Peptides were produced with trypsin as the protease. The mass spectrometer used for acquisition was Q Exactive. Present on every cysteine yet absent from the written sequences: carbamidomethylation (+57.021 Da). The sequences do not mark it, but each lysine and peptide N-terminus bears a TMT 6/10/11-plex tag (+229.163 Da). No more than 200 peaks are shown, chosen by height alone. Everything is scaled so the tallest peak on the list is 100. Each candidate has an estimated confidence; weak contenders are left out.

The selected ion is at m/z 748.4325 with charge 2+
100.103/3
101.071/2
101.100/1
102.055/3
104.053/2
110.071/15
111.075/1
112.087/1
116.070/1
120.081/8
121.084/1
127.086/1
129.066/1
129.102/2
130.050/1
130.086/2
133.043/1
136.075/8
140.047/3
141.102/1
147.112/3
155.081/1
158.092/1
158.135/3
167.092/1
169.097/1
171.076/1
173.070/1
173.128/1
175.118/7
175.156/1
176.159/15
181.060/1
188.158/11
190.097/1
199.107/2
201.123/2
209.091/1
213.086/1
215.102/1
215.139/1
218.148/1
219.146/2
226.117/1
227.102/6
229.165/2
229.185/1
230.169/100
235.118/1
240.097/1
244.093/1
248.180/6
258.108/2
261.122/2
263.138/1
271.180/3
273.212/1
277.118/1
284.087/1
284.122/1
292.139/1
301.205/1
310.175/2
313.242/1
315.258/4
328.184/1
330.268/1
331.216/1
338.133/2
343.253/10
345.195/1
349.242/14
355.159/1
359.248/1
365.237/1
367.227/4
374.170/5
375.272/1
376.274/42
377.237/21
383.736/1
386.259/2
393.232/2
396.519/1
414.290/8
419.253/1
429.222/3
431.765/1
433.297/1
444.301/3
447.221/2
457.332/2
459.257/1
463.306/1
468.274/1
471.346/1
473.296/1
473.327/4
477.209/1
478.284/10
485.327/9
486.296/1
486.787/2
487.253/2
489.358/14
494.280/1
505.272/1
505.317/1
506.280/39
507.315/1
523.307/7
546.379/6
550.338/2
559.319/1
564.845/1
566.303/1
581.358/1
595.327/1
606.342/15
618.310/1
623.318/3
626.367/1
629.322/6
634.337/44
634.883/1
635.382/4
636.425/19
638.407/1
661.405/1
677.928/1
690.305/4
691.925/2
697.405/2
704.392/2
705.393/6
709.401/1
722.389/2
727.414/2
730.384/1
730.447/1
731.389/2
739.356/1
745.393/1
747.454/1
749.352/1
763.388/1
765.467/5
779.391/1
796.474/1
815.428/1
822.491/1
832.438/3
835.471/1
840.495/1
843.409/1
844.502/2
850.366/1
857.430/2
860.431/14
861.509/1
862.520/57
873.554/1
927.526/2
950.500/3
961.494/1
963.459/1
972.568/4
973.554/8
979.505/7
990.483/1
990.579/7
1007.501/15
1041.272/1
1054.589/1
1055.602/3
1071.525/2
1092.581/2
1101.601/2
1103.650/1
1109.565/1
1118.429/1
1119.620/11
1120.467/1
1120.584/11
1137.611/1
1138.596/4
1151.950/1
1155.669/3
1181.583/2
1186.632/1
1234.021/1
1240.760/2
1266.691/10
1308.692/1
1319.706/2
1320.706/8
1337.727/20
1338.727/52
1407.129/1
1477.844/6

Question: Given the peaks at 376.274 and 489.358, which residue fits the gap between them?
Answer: The two peaks differ by 113.084; this matches leucine or isoleucine (L/I), residue mass 113.084.

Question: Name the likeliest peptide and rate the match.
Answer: {"FEQPEFLK": "near certain, 99%"}

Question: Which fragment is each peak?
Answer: 230.169 whole tag, 862.520 y5, 634.337 b3, 376.274 y1, 506.280 b2, 377.237 b1, 636.425 y3, 606.342 a3, 1007.501 b6, 489.358 y2, 860.431 b5, 349.242 a1, 1120.584 b7, 1119.620 y7, 478.284 a2, 120.081 Imm-F, 973.554 y6-NH3, 979.505 a6, 990.579 y6, 227.102 int. PE, 374.170 int. PEF, 765.467 y4, 972.568 y6-H2O, 832.438 a5, 102.055 Imm-E, 1101.601 y7-H2O, 1092.581 a7, 101.071 Imm-Q, 731.389 b4, 199.107 int. PE-CO, 844.502 y5-H2O, 487.253 int. PEFL, 486.787 y6-H2O++, 258.108 int. EQ, 355.159 int. EQP, 359.248 y1-NH3, 121.084 Imm-F M+1, 277.118 int. EF, 209.091 int. PE-H2O, 431.765 y5++, 240.097 int. EQ-H2O, 747.454 y4-H2O, 226.117 int. QP, 843.409 b5-NH3, 471.346 y2-H2O

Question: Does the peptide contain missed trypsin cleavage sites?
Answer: None were missed.

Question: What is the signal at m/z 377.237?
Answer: The m/z 377.237 peak is b1, meaning the first residue (F), charge 1+.

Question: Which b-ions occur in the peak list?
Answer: b1, b2, b3, b4, b5, b6 and b7.